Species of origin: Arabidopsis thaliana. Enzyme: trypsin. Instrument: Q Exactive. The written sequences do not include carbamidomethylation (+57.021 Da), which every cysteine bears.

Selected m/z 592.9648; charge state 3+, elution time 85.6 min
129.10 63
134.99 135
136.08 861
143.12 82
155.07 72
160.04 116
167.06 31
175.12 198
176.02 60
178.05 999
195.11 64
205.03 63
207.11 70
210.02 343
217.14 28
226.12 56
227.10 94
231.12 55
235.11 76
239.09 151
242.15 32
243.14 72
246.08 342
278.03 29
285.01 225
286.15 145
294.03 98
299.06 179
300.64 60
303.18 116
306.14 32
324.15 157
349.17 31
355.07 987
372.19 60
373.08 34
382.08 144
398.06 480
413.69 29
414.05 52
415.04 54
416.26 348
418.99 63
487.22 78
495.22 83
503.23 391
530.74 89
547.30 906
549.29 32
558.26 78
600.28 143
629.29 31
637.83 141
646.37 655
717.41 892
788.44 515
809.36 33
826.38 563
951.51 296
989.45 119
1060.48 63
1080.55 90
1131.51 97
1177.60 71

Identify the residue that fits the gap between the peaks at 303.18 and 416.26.
A difference of 113.08 is observed; it matches leucine or isoleucine (L/I), residue mass 113.08.

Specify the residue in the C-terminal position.
That is arginine (R).

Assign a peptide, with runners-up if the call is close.
NKEMPPEYAAVMIQR, confident, 99%

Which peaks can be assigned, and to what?
y1 +R at 175.12, y2 +Q at 303.18, y3 +I at 416.26, y4 +M at 547.30, y5 +V at 646.37, y6 +A at 717.41, y7 +A at 788.44, y8 +Y at 951.51, y9 +E at 1080.55, y10 +P at 1177.60, y11^2 +P at 637.83, b2 +NK at 243.14, b3 +E at 372.19, b4 +M at 503.23, b5 +P at 600.28, b5^2 at 300.64, b6^2 +P at 349.17, b7 +E at 826.38, b7^2 at 413.69, b8 +Y at 989.45, b8^2 at 495.22, b9 +A at 1060.48, b9^2 at 530.74, b10 +A at 1131.51, y2-NH3 at 286.15, b2-NH3 at 226.12, b7-NH3 at 809.36, int(PP) at 195.11, int(YA-CO) at 207.11, int(PE) at 227.10, int(VM) at 231.12, int(YA) at 235.11, int(IQ) at 242.15, int(YAA) at 306.14, int(PPE) at 324.15, int(PPEY) at 487.22, int(PPEYA) at 558.26, int(PPEYAA) at 629.29, imm Y at 136.08

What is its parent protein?
BAG family molecular chaperone regulator 7 (BAG7, Q9LVA0), residues 298 to 312 (shared; other genes: 3).

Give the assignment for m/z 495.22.
It is b8^2 at m/z 495.22: the first 8 residues (NKEMPPEY), charge 2+.